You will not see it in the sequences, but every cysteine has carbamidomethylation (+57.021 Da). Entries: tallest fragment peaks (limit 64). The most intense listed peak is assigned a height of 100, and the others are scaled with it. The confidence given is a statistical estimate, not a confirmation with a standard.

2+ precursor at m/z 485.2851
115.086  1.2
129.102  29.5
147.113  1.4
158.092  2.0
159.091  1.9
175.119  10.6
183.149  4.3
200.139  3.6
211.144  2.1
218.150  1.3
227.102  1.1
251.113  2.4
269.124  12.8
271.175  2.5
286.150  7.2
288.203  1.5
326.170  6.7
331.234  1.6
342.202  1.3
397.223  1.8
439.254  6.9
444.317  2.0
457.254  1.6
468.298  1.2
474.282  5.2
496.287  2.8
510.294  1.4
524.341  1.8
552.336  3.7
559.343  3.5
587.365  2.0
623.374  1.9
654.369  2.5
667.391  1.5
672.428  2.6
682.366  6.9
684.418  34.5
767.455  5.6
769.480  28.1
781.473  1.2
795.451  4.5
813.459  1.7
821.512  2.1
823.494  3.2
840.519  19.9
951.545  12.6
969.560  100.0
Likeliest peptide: ERPIWLR, probability 99%
Mass error: +0.1 ppm | Intensity explained: 64% | Order not fixed by the main ion series: none
Peak identities:
175.119 → y(1) +R
288.203 → y(2) +L
474.282 → y(3) +W
587.365 → y(4) +I
684.418 → y(5) +P
840.519 → y(6) +R
286.150 → b(2) +ER
496.287 → b(4) +PI
682.366 → b(5) +W
795.451 → b(6) +L
158.092 → y(1)-NH3
271.175 → y(2)-NH3
457.254 → y(3)-NH3
667.391 → y(5)-NH3
823.494 → y(6)-NH3
269.124 → b(2)-NH3
654.369 → a(5)
767.455 → a(6)
969.560 → precursor
397.223 → PIW internal
159.091 → Imm-W
Likely also present: AKPIDLLAK, 2+, precursor 484.81. Ions: y(1) 147.113, b(2) 200.139, y(2) 218.150, y(3) 331.234, y(4) 444.317, y(5) 559.343, y(6) 672.428, y(7) 769.480

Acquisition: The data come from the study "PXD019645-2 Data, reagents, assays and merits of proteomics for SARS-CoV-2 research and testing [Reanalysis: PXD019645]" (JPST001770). Enzyme used for proteolysis: trypsin. Instrument: Orbitrap Fusion Lumos.